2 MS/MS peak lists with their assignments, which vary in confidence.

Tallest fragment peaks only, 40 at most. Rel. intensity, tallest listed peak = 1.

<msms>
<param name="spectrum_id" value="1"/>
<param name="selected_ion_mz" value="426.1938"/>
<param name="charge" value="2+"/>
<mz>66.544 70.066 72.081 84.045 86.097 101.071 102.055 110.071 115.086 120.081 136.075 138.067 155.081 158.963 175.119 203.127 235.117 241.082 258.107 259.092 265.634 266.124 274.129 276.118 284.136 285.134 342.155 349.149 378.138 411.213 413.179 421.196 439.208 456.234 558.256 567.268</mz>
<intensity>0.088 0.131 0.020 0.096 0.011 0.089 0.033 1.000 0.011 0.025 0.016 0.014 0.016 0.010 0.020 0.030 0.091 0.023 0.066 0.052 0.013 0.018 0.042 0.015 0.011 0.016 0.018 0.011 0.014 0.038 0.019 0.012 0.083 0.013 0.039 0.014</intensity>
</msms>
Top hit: HPGFHQE
Match probability: 0.75
Other possibilities: other, 0.25
Observed mass: 850.373 Da
Peak annotations: 276.118 [y2 +QE], 413.179 [y3 +H], 235.117 [b2 +HP], 439.208 [b4 +GF], 258.107 [y2-H2O], 259.092 [y2-NH3], 349.149 [y6-NH3 2+], 274.129 [b3-H2O], 421.196 [b4-H2O], 558.256 [b5-H2O], 411.213 [a4], 155.081 [PG internal], 266.124 [HQ internal], 285.134 [FH internal], 342.155 [GFH internal], 567.268 [PGFHQ internal], 70.066 [Imm-P], 84.045 [Imm-E-H2O], 101.071 [Imm-Q], 102.055 [Imm-E], 110.071 [Imm-H], 120.081 [Imm-F]

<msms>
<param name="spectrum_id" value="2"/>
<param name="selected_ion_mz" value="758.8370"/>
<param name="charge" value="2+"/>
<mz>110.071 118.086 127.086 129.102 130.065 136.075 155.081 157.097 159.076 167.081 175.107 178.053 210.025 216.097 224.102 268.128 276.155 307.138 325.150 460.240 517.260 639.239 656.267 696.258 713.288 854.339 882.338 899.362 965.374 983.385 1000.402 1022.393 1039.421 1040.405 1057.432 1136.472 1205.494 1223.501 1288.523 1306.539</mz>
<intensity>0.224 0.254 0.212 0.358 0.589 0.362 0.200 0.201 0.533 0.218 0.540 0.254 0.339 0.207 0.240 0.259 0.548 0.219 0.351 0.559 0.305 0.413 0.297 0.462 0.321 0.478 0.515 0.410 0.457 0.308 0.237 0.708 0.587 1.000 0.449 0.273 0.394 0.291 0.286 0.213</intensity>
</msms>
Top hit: QSESSHGWTGPSTGV
Match probability: 0.99
Protein's organism: Homo sapiens; Observed mass: 1515.659 Da
Peak annotations: 118.086 [y1 +V], 175.107 [y2 +G], 276.155 [y3 +T], 460.240 [y5 +PS], 517.260 [y6 +G], 216.097 [b2 +QS], 656.267 [b6], 713.288 [b7 +G], 899.362 [b8 +W], 1000.402 [b9 +T], 1057.432 [b10 +G], 157.097 [y2-H2O], 639.239 [b6-NH3], 696.258 [b7-NH3], 882.338 [b8-NH3], 983.385 [b9-NH3], 1039.421 [b10-H2O], 1040.405 [b10-NH3], 1136.472 [b11-H2O], 1223.501 [b12-H2O], 127.086 [GP-CO internal], 155.081 [GP internal], 159.076 [TG internal], 110.071 [Imm-H]

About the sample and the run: The sample derives from Homo sapiens. Protease for the digest: trypsin. Instrument = Q Exactive Plus. Multiply charged fragments may be listed at their singly charged m/z, since the data were charge-deconvoluted.